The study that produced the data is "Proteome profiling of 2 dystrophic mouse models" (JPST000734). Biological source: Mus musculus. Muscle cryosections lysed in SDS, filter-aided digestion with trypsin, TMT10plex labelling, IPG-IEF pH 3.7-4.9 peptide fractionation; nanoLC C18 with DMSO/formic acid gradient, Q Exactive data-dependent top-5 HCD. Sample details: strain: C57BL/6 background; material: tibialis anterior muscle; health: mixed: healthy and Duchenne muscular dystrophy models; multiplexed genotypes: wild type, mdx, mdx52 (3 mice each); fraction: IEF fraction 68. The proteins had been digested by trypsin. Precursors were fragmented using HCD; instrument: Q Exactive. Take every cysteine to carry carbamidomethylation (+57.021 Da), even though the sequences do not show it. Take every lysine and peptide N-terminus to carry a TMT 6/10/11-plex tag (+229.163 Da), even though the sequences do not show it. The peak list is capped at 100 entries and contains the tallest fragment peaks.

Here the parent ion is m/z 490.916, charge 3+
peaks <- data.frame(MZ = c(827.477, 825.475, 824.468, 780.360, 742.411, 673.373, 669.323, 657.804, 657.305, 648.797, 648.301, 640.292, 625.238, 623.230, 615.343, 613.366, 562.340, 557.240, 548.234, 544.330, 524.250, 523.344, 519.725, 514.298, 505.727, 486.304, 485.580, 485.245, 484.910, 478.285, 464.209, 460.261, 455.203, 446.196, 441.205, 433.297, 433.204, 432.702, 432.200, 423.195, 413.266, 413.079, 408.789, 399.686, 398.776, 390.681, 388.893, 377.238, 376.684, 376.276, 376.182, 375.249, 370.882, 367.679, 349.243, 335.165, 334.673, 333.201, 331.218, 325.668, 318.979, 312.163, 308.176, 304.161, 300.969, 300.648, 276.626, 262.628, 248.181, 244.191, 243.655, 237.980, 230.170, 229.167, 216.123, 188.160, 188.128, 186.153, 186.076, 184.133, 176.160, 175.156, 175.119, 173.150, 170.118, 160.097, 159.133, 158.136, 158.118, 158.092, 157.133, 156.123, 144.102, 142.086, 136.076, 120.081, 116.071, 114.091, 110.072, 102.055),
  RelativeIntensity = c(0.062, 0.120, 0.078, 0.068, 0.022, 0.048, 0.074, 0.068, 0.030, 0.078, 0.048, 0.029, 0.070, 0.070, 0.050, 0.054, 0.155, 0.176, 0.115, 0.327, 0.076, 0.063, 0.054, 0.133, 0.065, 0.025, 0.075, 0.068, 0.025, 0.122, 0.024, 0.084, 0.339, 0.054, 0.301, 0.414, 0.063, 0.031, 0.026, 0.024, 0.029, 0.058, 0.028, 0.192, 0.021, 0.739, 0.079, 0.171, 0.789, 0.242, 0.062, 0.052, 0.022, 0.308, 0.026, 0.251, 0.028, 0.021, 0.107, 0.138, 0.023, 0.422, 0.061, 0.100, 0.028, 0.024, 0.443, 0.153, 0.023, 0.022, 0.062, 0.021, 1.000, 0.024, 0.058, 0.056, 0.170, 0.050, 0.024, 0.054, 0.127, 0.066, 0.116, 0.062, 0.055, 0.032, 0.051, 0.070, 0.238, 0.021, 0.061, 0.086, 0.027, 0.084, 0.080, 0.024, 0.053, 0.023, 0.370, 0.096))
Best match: FHVEEEGK with a calcium ion in place of two protons (+37.947 Da) (unlocalised)
Est. probability: 90%
Annotated peaks:
ion	m/z
y1	376.276
y2	433.297
y3	562.340
b1	377.238
b2	514.298
b3	613.366
b4	780.360
b4++	390.681
b5++	455.203
b6++	519.725
b7++	548.234
y3-H2O	544.330
y4-H2O	673.373
b5-H2O++	446.196
a1	349.243
a2	486.304
precursor-H2O+++	484.910
imm(E)	102.055
imm(H)	110.072
imm(F)	120.081
cleaved tag	230.170